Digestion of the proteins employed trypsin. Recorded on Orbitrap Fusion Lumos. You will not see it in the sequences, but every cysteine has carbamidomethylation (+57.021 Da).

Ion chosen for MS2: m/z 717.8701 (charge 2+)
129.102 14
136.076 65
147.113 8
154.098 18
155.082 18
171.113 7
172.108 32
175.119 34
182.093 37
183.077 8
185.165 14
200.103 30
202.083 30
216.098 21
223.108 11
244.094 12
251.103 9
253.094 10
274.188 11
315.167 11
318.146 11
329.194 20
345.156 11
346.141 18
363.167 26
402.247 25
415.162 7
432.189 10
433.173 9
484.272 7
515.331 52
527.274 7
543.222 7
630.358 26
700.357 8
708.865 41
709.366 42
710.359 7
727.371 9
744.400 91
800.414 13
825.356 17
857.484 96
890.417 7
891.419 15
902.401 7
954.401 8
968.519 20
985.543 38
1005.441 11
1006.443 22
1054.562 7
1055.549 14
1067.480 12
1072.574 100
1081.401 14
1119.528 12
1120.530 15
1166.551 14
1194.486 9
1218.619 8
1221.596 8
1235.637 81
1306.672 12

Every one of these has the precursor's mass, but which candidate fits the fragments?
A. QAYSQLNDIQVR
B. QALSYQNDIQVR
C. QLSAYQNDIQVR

(A)

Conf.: 99%
Ions assigned:
136.08  imm Y
172.11  a2
175.12  y1
182.09  b2-18
183.08  b2-17
200.10  b2
216.10  int. SQ
223.11  int. YS-28
251.10  int. YS
274.19  y2
345.16  b3-18
346.14  b3-17
363.17  b3
402.25  y3
432.19  b4-18
433.17  b4-17
484.27  y8-18^2
515.33  y4
630.36  y5
708.87  p-18^2
709.37  p-18^2 isotope
727.37  y6-17
744.40  y6
857.48  y7
902.40  b8-18
968.52  y8-17
985.54  y8
1054.56  y9-18
1055.55  y9-17
1072.57  y9
1218.62  y10-17
1235.64  y10
1306.67  y11